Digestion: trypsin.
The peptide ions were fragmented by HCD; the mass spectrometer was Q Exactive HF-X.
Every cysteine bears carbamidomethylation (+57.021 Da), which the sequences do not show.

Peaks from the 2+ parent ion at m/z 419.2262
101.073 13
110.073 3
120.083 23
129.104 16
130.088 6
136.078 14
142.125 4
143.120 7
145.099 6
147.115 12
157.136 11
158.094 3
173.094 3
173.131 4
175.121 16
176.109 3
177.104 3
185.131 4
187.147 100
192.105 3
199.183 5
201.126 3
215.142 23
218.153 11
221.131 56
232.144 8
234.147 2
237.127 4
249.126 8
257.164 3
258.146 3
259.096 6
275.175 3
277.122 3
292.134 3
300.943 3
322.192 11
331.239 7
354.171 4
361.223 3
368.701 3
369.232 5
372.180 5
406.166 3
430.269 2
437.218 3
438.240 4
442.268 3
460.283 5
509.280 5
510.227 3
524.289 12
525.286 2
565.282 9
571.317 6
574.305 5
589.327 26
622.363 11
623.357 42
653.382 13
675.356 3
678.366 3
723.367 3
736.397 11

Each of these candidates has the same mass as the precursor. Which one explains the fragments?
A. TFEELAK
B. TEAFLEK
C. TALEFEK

A, namely TFEELAK. b and y ions matched: 8 for A, 3 for B and 4 for C.

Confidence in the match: very strong
Peak assignments:
120.083 → immonium F
129.104 → y1-H2O
130.088 → y1-NH3
147.115 → y1
201.126 → y2-NH3
218.153 → y2
221.131 → a2
249.126 → b2
331.239 → y3
354.171 → int(EEL-H2O)
368.701 → y6(2+)
372.180 → int(EEL)
406.166 → int(FEE)
442.268 → y4-H2O
460.283 → y4
571.317 → y5-H2O
589.327 → y5
736.397 → y6